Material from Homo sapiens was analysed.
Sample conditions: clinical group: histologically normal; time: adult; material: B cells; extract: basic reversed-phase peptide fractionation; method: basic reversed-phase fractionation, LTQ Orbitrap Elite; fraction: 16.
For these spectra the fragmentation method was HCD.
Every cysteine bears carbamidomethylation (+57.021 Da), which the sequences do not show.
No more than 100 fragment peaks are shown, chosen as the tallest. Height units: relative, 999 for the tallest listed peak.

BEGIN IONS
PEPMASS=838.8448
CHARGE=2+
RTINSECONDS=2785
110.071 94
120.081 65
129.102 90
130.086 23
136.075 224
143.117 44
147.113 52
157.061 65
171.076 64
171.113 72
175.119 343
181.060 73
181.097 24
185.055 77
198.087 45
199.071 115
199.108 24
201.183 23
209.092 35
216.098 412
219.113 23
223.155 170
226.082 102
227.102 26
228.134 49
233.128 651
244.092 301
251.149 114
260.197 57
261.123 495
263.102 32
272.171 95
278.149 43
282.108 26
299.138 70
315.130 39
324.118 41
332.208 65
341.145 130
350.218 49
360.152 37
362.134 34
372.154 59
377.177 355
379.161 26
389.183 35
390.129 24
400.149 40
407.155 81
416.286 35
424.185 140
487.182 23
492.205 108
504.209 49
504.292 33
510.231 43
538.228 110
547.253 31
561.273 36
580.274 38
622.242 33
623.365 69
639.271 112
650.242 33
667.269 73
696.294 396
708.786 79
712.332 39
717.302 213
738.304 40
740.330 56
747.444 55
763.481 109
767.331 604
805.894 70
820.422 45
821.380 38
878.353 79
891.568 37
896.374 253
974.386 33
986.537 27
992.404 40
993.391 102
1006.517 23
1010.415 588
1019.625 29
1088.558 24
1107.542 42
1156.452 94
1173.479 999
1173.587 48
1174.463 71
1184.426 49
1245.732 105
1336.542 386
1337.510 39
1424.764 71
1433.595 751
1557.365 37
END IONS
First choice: NEPYYNEAGFDSDR [0.99]
Elemental formula: C72H97N19O28 | Calculated mass: 1675.6750 Da | Intensity explained: 73% | Bonds covered: 11 of 13 | Order not fixed by the main ion series: N1-E2, S12-D13
Assignments:
175.119,y1
377.177,y3
492.205,y4
639.271,y5
696.294,y6
767.331,y7
896.374,y8
1010.415,y9
1173.479,y10
1336.542,y11
1433.595,y12
717.302,y12++
244.092,b2
341.145,b3
504.209,b4
667.269,b5
360.152,y3-NH3
622.242,y5-NH3
992.404,y9-H2O
993.391,y9-NH3
1156.452,y10-NH3
708.786,y12-NH3++
226.082,b2-H2O
324.118,b3-NH3
487.182,b4-NH3
650.242,b5-NH3
216.098,a2
199.108,EP-CO internal
209.092,EP-H2O internal
227.102,EP internal
233.128,PY-CO internal
261.123,PY internal
263.102,FD internal
315.130,NEA internal
372.154,NEAG internal
407.155,YNE internal
424.185,PYY internal
538.228,PYYN internal
738.304,PYYNEA internal
120.081,imm(F)
136.075,imm(Y)